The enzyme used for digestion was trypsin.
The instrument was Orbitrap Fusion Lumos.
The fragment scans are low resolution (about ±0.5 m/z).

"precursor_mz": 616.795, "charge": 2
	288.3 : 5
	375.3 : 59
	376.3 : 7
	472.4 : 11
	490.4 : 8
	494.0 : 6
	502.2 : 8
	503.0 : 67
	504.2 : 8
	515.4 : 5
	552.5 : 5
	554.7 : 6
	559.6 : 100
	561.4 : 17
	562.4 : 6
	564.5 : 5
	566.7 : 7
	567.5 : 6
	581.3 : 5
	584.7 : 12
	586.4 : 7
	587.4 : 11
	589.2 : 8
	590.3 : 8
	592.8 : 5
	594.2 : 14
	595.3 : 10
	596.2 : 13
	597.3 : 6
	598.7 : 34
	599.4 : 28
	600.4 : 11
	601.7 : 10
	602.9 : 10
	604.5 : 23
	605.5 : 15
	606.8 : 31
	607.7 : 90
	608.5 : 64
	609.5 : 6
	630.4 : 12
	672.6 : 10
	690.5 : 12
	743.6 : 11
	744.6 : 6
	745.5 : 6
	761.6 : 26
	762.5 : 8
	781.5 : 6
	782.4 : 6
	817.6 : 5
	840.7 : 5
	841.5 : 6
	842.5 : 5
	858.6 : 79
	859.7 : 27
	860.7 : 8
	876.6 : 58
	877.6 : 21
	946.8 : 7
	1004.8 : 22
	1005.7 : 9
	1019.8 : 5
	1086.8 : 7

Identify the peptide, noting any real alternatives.
DIKDAEADPMK
How sure: 99%

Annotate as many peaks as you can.
375.3 y3, 490.4 y4, 561.4 y5, 690.5 y6, 761.6 y7, 876.6 y8, 1004.8 y9, 503.0 y9++, 559.6 y10++, 472.4 b4, 672.6 b6, 743.6 b7, 858.6 b8, 1086.8 b10, 840.7 b8-H2O, 841.5 b8-NH3, 607.7 parent-H2O++, 376.3 y3 isotope, 562.4 y5 isotope, 762.5 y7 isotope, 859.7 b8 isotope, 877.6 y8 isotope, 1005.7 y9 isotope

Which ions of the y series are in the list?
y3, y4, y5, y6, y7, y8, y9 and y10.

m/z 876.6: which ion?
The ion observed at m/z 876.6 is y8. It represents the last 8 residues (DAEADPMK), charge 1+.

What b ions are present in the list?
b4, b6, b7, b8 and b10.